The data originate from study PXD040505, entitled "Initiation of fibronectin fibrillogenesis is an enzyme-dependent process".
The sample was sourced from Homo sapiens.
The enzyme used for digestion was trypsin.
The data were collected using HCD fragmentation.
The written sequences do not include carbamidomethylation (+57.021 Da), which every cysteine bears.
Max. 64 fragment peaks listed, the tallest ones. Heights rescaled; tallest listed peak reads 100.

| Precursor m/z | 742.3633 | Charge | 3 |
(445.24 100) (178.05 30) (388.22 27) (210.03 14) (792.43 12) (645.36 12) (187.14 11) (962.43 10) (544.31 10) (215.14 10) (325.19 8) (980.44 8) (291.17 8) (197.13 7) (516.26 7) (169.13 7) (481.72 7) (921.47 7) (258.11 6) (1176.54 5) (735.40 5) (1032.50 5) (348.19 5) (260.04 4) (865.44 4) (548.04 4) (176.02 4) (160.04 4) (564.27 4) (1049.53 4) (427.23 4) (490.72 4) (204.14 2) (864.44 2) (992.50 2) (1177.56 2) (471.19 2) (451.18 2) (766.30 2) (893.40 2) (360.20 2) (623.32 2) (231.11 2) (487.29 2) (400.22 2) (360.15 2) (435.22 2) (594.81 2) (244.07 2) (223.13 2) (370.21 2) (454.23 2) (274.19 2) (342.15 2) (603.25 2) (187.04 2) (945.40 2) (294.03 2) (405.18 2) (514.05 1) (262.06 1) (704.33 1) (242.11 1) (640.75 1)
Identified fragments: -
Peptide call: no confident match
Neutral mass: 2224.068 Da